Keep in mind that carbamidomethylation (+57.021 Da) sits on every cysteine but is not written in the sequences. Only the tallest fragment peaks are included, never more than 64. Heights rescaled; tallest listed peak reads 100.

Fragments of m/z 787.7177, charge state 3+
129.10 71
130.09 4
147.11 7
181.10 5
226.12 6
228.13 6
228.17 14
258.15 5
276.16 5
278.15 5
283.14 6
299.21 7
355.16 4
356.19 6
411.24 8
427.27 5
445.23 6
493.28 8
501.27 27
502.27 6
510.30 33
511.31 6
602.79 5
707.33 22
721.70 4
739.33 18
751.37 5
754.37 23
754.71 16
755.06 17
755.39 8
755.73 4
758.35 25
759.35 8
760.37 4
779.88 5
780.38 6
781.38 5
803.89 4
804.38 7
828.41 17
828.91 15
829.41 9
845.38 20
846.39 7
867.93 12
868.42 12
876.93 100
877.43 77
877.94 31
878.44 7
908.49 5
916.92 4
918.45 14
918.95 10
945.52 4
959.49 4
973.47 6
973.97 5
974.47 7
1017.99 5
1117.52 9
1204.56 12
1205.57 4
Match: no peptide assigned
Neutral mass: 2360.131 Da

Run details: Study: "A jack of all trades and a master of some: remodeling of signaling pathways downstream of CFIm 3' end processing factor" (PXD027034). Sample source (organism): Homo sapiens. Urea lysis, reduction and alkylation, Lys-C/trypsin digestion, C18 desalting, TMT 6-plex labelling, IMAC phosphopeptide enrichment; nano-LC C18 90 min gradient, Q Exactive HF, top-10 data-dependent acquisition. Sample details: material: cultured cells (cell line). Spectra from Q Exactive HF. Low-resolution MS/MS; allow 0.5 m/z on fragment masses.